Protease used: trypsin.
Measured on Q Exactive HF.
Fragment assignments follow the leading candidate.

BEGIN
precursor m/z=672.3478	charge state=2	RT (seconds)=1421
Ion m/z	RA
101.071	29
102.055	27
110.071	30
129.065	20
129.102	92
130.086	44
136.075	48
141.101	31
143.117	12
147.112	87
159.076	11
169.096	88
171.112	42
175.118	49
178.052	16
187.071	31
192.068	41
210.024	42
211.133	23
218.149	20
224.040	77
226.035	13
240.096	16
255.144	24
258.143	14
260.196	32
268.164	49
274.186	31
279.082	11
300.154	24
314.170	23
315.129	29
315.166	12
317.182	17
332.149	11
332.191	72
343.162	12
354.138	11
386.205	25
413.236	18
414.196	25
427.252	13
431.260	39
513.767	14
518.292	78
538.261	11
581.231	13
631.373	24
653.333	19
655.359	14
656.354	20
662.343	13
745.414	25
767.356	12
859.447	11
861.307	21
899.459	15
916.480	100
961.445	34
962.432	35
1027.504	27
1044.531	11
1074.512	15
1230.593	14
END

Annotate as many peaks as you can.
147.112: y1+ +K, 332.191: y3+ +GQ, 431.260: y4+ +V, 518.292: y5+ +S, 631.373: y6+ +L, 745.414: y7+ +N, 859.447: y8+ +N, 916.480: y9+ +G, 1044.531: y10+ +Q, 1230.593: y12+ +GE, 171.112: b2+ +LG, 300.154: b3+ +E, 129.102: y1-H2O+, 130.086: y1-NH3+, 258.143: y2-NH3+, 315.166: y3-NH3+, 899.459: y9-NH3+, 1027.504: y10-NH3+, 513.767: y10-H2O++, 143.117: a2+, 315.129: int(GEQ), 101.071: Imm-Q, 102.055: Imm-E

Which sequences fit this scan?
LGEQGNNLSVGQK (0.99)

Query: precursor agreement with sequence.
The error is -2.3 ppm relative to the theoretical m/z of 672.3493.